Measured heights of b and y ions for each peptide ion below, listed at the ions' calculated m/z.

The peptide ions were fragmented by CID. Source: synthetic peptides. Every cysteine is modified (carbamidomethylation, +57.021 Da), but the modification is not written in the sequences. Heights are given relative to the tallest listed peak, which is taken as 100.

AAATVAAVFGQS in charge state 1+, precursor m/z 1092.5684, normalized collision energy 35
```
1. x=414.235 y=2 "b5"
2. x=438.198 y=2 "y4"
3. x=485.272 y=3 "b6"
4. x=537.267 y=2 "y5"
5. x=556.309 y=13 "b7"
6. x=608.304 y=7 "y6"
7. x=655.377 y=39 "b8"
8. x=679.341 y=10 "y7"
9. x=778.409 y=3 "y8"
10. x=802.446 y=52 "b9"
11. x=859.467 y=27 "b10"
12. x=879.457 y=5 "y9"
13. x=950.494 y=5 "y10"
14. x=987.526 y=100 "b11"
15. x=1021.531 y=2 "y11"
```

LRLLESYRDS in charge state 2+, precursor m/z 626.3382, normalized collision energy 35
```
1. x=270.192 y=7 "b2"
2. x=377.178 y=2 "y3"
3. x=383.277 y=3 "b3"
4. x=438.253 y=1 "b7++"
5. x=491.746 y=2 "y8++"
6. x=496.361 y=14 "b4"
7. x=516.303 y=22 "b8++"
8. x=540.241 y=7 "y4"
9. x=569.796 y=6 "y9++"
10. x=573.817 y=100 "b9++"
11. x=712.435 y=5 "b6"
12. x=756.316 y=9 "y6"
13. x=869.400 y=10 "y7"
14. x=875.499 y=8 "b7"
15. x=982.484 y=21 "y8"
```

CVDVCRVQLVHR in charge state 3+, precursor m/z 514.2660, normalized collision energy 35
```
1. x=175.119 y=2 "y1"
2. x=260.106 y=5 "b2"
3. x=312.178 y=2 "y2"
4. x=326.698 y=1 "y5++"
5. x=375.133 y=4 "b3"
6. x=376.232 y=1 "y6++"
7. x=395.670 y=2 "b6++"
8. x=411.246 y=3 "y3"
9. x=445.205 y=2 "b7++"
10. x=454.283 y=4 "y7++"
11. x=474.202 y=2 "b4"
12. x=524.330 y=3 "y4"
13. x=534.298 y=16 "y8++"
14. x=565.776 y=1 "b9++"
15. x=583.832 y=13 "y9++"
16. x=641.346 y=100 "y10++"
17. x=652.389 y=3 "y5"
18. x=683.840 y=2 "b11++"
19. x=690.880 y=4 "y11++"
```

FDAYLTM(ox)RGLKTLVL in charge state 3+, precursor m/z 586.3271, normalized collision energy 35
```
1. x=263.103 y=14 "b2"
2. x=334.140 y=6 "b3"
3. x=450.305 y=1 "y8++"
4. x=497.203 y=4 "b4"
5. x=507.739 y=2 "b8++"
6. x=523.823 y=4 "y9++"
7. x=536.250 y=2 "b9++"
8. x=573.397 y=2 "y5"
9. x=574.347 y=13 "y10++"
10. x=592.792 y=2 "b10++"
11. x=610.287 y=2 "b5"
12. x=630.889 y=41 "y11++"
13. x=656.840 y=1 "b11++"
14. x=712.421 y=36 "y12++"
15. x=743.503 y=1 "y7"
16. x=747.939 y=100 "y13++"
17. x=763.905 y=18 "b13++"
18. x=805.453 y=20 "y14++"
19. x=813.440 y=94 "b14++"
20. x=1184.577 y=9 "b10"
```

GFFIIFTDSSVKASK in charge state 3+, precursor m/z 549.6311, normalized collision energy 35
```
1. x=205.097 y=5 "b2"
2. x=352.166 y=9 "b3"
3. x=353.708 y=2 "y7++"
4. x=411.222 y=2 "y8++"
5. x=461.746 y=6 "y9++"
6. x=465.250 y=9 "b4"
7. x=532.345 y=1 "y5"
8. x=535.280 y=19 "y10++"
9. x=578.334 y=7 "b5"
10. x=591.822 y=44 "y11++"
11. x=648.364 y=37 "y12++"
12. x=721.898 y=100 "y13++"
13. x=725.402 y=2 "b6"
```

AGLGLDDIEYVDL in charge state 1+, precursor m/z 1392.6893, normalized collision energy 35
```
1. x=412.255 y=1 "b5"
2. x=509.261 y=2 "y4"
3. x=527.282 y=3 "b6"
4. x=638.303 y=1 "y5"
5. x=642.309 y=6 "b7"
6. x=751.387 y=3 "y6"
7. x=755.393 y=16 "b8"
8. x=866.414 y=17 "y7"
9. x=884.436 y=19 "b9"
10. x=981.441 y=1 "y8"
11. x=1047.499 y=39 "b10"
12. x=1094.525 y=1 "y9"
13. x=1146.568 y=100 "b11"
14. x=1151.547 y=2 "y10"
15. x=1261.595 y=64 "b12"
16. x=1264.631 y=3 "y11"
```

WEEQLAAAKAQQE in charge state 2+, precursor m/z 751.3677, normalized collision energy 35
```
1. x=276.119 y=10 "y2"
2. x=316.129 y=14 "b2"
3. x=404.178 y=4 "y3"
4. x=408.714 y=2 "y8++"
5. x=445.172 y=14 "b3"
6. x=465.256 y=2 "y9++"
7. x=475.215 y=15 "y4"
8. x=514.264 y=1 "b9++"
9. x=529.285 y=2 "y10++"
10. x=549.783 y=4 "b10++"
11. x=573.230 y=14 "b4"
12. x=593.807 y=5 "y11++"
13. x=603.310 y=85 "y5"
14. x=613.812 y=10 "b11++"
15. x=658.328 y=13 "y12++"
16. x=674.347 y=73 "y6"
17. x=677.841 y=75 "b12++"
18. x=686.314 y=58 "b5"
19. x=745.384 y=12 "y7"
20. x=757.352 y=9 "b6"
21. x=816.421 y=100 "y8"
22. x=828.389 y=36 "b7"
23. x=899.426 y=52 "b8"
24. x=929.505 y=31 "y9"
25. x=1027.521 y=15 "b9"
26. x=1057.564 y=13 "y10"
27. x=1098.558 y=21 "b10"
28. x=1186.606 y=23 "y11"
29. x=1226.616 y=51 "b11"
30. x=1315.649 y=1 "y12"
```

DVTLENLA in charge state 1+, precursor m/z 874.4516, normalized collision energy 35
```
1. x=429.234 y=2 "b4"
2. x=446.225 y=2 "y4"
3. x=558.277 y=6 "b5"
4. x=559.309 y=3 "y5"
5. x=660.356 y=5 "y6"
6. x=672.320 y=8 "b6"
7. x=785.404 y=100 "b7"
```

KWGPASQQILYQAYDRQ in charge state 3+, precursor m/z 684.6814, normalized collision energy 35
```
1. x=291.138 y=1 "y4++"
2. x=303.178 y=3 "y2"
3. x=314.166 y=2 "b6++"
4. x=315.182 y=1 "b2"
5. x=372.203 y=2 "b3"
6. x=390.685 y=3 "y6++"
7. x=418.204 y=10 "y3"
8. x=442.225 y=4 "b8++"
9. x=469.256 y=4 "b4"
10. x=472.217 y=12 "y7++"
11. x=498.767 y=4 "b9++"
12. x=528.759 y=5 "y8++"
13. x=540.293 y=5 "b5"
14. x=555.309 y=16 "b10++"
15. x=581.268 y=40 "y4"
16. x=585.301 y=5 "y9++"
17. x=627.325 y=5 "b6"
18. x=636.840 y=24 "b11++"
19. x=649.330 y=9 "y10++"
20. x=652.305 y=43 "y5"
21. x=700.870 y=11 "b12++"
22. x=713.360 y=5 "y11++"
23. x=736.388 y=21 "b13++"
24. x=755.383 y=8 "b7"
25. x=756.876 y=4 "y12++"
26. x=780.363 y=25 "y6"
27. x=792.394 y=5 "y13++"
28. x=817.920 y=6 "b14++"
29. x=840.921 y=9 "y14++"
30. x=869.431 y=9 "y15++"
31. x=875.433 y=11 "b15++"
32. x=883.442 y=5 "b8"
33. x=943.427 y=34 "y7"
34. x=953.484 y=100 "b16++"
35. x=962.471 y=8 "y16++"
36. x=996.526 y=7 "b9"
37. x=1056.511 y=7 "y8"
38. x=1109.610 y=8 "b10"
39. x=1169.595 y=2 "y9"
40. x=1272.674 y=4 "b11"
```

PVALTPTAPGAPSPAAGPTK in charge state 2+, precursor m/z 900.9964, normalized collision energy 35
```
1. x=268.166 y=3 "b3"
2. x=381.250 y=5 "b4"
3. x=402.235 y=1 "y4"
4. x=473.272 y=1 "y5"
5. x=482.297 y=20 "b5"
6. x=525.783 y=1 "y12++"
7. x=561.301 y=1 "y13++"
8. x=641.362 y=3 "y7"
9. x=660.351 y=8 "y15++"
10. x=680.398 y=2 "b7"
11. x=710.875 y=6 "y16++"
12. x=751.435 y=22 "b8"
13. x=802.936 y=2 "y18++"
14. x=825.446 y=16 "y9"
15. x=953.505 y=2 "y11"
16. x=976.546 y=7 "b11"
17. x=1050.558 y=84 "y12"
18. x=1121.595 y=7 "y13"
19. x=1160.631 y=2 "b13"
20. x=1222.643 y=4 "y14"
21. x=1319.695 y=100 "y15"
22. x=1399.758 y=3 "b16"
23. x=1420.743 y=15 "y16"
24. x=1456.779 y=1 "b17"
25. x=1533.827 y=2 "y17"
```

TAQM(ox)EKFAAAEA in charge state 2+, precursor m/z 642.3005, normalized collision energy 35
```
1. x=219.098 y=2 "y2"
2. x=290.135 y=4 "y3"
3. x=301.151 y=1 "b3"
4. x=353.165 y=2 "b6++"
5. x=354.190 y=2 "y7++"
6. x=361.172 y=4 "y4"
7. x=432.209 y=3 "y5"
8. x=448.186 y=2 "b4"
9. x=462.218 y=2 "b8++"
10. x=492.229 y=2 "y9++"
11. x=497.737 y=8 "b9++"
12. x=533.255 y=21 "b10++"
13. x=556.258 y=19 "y10++"
14. x=577.229 y=5 "b5"
15. x=579.277 y=4 "y6"
16. x=591.777 y=4 "y11++"
17. x=597.777 y=100 "b11++"
18. x=705.324 y=3 "b6"
19. x=707.372 y=3 "y7"
20. x=836.415 y=3 "y8"
21. x=852.392 y=4 "b7"
22. x=923.429 y=10 "b8"
23. x=983.450 y=4 "y9"
24. x=994.466 y=12 "b9"
25. x=1065.503 y=21 "b10"
26. x=1111.509 y=1 "y10"
```